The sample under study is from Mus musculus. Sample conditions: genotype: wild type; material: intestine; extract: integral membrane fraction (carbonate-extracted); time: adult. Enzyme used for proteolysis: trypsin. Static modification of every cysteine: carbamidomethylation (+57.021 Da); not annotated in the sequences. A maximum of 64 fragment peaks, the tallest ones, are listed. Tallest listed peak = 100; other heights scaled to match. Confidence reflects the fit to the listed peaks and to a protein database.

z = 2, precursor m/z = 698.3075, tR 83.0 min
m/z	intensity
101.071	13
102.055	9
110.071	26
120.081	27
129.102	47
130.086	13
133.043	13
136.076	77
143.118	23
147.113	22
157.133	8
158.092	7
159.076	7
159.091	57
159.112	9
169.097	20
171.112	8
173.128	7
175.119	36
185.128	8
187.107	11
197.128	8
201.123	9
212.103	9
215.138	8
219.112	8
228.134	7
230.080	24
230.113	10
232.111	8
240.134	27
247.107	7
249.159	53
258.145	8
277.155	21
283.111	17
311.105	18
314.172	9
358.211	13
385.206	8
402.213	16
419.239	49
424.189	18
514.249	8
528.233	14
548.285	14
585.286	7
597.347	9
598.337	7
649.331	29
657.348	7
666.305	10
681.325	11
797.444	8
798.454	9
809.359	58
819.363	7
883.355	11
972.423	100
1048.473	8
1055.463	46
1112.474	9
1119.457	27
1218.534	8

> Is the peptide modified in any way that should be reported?
Yes. Reportable: oxidation on M3.

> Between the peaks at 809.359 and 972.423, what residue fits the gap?
Delta = 163.064; match: tyrosine (Y) (residue mass 163.063).

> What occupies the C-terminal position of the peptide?
Arginine, R.

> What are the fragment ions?
y1 at 175.12; y3 at 419.24; y4 at 548.29; y5 at 649.33; y6 at 809.36; y7 at 972.42; y8 at 1119.46; b2 at 277.16; b3 at 424.19; y1-NH3 at 158.09; y3-NH3 at 402.21; y8-CH4SO at 1055.46; a2 at 249.16; precursor-CH4SO 2+ at 666.31; int(YM[Oxidation]-CO) at 283.11; int(YM[Oxidation]) at 311.11; imm(E) at 102.06; imm(F) at 120.08; imm(C(cam)) at 133.04; imm(Y) at 136.08

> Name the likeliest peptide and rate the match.
1) LYM[Oxidation]YCTEPFR: confident

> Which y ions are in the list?
y1, y3, y4, y5, y6, y7 and y8.

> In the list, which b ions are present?
b2 and b3.

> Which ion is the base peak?
The peak at m/z 972.423 is the ion y7, which here means the last 7 residues (YCTEPFR), charge 1+.